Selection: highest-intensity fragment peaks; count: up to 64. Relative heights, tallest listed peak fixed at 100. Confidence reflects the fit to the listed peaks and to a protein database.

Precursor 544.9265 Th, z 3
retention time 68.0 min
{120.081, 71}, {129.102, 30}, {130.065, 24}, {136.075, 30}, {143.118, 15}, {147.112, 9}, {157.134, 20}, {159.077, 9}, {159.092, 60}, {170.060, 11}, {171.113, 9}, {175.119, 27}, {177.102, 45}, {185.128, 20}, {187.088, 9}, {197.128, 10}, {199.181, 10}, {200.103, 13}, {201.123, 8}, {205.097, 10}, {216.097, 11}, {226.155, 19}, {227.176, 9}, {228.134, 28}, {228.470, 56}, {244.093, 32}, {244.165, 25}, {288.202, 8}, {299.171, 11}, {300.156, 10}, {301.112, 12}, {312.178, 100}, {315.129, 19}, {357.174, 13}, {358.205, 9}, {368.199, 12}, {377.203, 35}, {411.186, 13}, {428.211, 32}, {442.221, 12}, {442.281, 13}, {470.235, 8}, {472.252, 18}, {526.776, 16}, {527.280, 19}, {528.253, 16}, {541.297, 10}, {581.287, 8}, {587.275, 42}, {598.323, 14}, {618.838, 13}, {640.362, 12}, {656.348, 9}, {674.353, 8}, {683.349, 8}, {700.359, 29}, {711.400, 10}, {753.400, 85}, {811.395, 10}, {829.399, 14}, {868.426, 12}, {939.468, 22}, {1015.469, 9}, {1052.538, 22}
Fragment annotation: y1 +K 147.11, y2 +P 244.17, y3 +N 358.21, y4 +N 472.25, y5 +D 587.28, y6 +I 700.36, y7 +E 829.40, y8 +W 1015.47, b2 +GF 205.10, y1-H2O 129.10, y2-H2O 226.16, y7-H2O 811.40, b2-H2O 187.09, a2 177.10, internal-EGL 300.16, internal-NEG 301.11, F immonium 120.08, W immonium 159.09
Best match: GFNEGLWEIDNNPK - 99%
Modified residues: none
Calculated monoisotopic mass: 1631.7580 Da
Precursor mass error: -0.2 ppm
Bond coverage: 9 of 13
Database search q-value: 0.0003
Protein match: PC4 and SFRS1-interacting protein (PSIP1, O75475)
Residues: 76-89
Order not shown by the fragments: G1-F2, N3-L6
Probable co-eluting peptide: INEAIVAVQAIIADPKTDHR/4 at m/z 544.30, with y1 175.12, b2 228.13, y2 312.18, b3 357.17, b4 428.21, y4 528.25, b5 541.30, b6 640.36, y5 656.35, b7 711.40, y6 753.40, y7 868.43, y9 1052.54

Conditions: Biological source: Homo sapiens. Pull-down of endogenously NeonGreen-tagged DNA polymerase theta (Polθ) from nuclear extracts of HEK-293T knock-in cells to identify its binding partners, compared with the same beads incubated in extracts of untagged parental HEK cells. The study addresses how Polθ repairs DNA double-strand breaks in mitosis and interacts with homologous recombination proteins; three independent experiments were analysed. Conditions of this sample: strain: HEK-293T; material: nuclear extract; extract: mNeonGreen-Trap immunoprecipitation. Enzyme used for proteolysis: trypsin. Mass spectrometer: Orbitrap Exploris 480. Fragmentation method: HCD.